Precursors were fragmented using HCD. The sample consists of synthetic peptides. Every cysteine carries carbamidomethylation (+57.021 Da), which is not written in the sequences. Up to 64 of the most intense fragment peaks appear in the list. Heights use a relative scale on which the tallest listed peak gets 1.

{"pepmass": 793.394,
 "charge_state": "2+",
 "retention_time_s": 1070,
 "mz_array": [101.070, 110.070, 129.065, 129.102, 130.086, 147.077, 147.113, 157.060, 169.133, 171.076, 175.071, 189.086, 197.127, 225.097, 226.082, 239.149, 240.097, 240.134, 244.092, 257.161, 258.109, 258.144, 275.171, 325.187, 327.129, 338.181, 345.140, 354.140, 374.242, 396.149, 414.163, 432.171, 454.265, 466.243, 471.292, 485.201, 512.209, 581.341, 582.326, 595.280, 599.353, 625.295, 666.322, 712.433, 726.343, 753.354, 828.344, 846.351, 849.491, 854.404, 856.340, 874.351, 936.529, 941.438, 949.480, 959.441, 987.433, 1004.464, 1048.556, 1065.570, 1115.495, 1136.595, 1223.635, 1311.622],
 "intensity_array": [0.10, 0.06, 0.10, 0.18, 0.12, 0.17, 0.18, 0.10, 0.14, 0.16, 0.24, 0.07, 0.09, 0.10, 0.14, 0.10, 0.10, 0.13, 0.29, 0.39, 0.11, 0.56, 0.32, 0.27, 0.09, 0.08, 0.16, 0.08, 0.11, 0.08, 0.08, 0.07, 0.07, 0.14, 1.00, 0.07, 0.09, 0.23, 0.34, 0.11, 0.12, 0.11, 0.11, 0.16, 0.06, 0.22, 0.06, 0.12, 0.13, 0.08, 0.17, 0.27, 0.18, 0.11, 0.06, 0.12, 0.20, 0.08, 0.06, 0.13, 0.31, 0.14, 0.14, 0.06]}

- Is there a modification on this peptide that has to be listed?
  No, none.

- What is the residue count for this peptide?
  The peptide has 15 residues.

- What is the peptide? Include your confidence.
  SSSTSAESHIQPVQK
Estimated confidence: 0.99
Not ruled out: none in contention

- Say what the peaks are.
  101.070: Imm-Q
110.070: Imm-H
129.102: y_1-H2O
130.086: y_1-NH3
147.077: a_2
147.113: y_1
157.060: b_2-H2O
169.133: internal PV-CO
171.076: internal ST-H2O
175.071: b_2
189.086: internal ST
197.127: internal PV
225.097: internal SH
244.092: b_3-H2O
257.161: y_2-H2O
258.144: y_2-NH3
275.171: y_2
325.187: internal QPV
338.181: internal SHI
345.140: b_4-H2O
354.140: internal ESH
374.242: y_3
432.171: b_5-H2O
454.265: y_4-NH3
466.243: internal SHIQ
471.292: y_4
582.326: y_5-NH3
599.353: y_5
712.433: y_6
849.491: y_7
856.340: b_9-H2O
874.351: b_9
936.529: y_8
959.441: a_10
987.433: b_10
1048.556: y_9-NH3
1065.570: y_9
1115.495: b_11
1136.595: y_10
1223.635: y_11
1311.622: b_13

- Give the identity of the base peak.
  Peak at m/z 471.292, assigned y_4: the last 4 residues (PVQK), charge 1+.